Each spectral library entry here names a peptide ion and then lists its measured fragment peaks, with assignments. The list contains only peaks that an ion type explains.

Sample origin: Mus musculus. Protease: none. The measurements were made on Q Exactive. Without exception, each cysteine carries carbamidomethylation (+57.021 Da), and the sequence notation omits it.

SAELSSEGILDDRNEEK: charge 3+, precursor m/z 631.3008
102.055 | 0.202 = immonium E
129.102 | 0.455 = y1-H2O
130.086 | 0.081 = y1-NH3
131.081 | 0.621 = a2
147.112 | 0.132 = y1
159.076 | 0.604 = b2
173.128 | 0.112 = internal LS-CO
201.122 | 0.186 = internal LS
215.138 | 0.230 = internal EL-CO
243.133 | 0.126 = internal EL
258.144 | 0.107 = y2-H2O
276.155 | 0.089 = y2
288.118 | 0.336 = b3
675.339 | 0.105 = y5
790.367 | 0.249 = y6
905.389 | 0.158 = y7
1018.477 | 0.234 = y8
1131.563 | 0.084 = y9
1188.578 | 0.486 = y10
1317.621 | 0.172 = y11
1404.655 | 0.391 = y12
1491.685 | 1.000 = y13
1604.764 | 0.570 = y14
1715.804 | 0.192 = y15-H2O
1733.818 | 0.407 = y15
Confidence: 0.99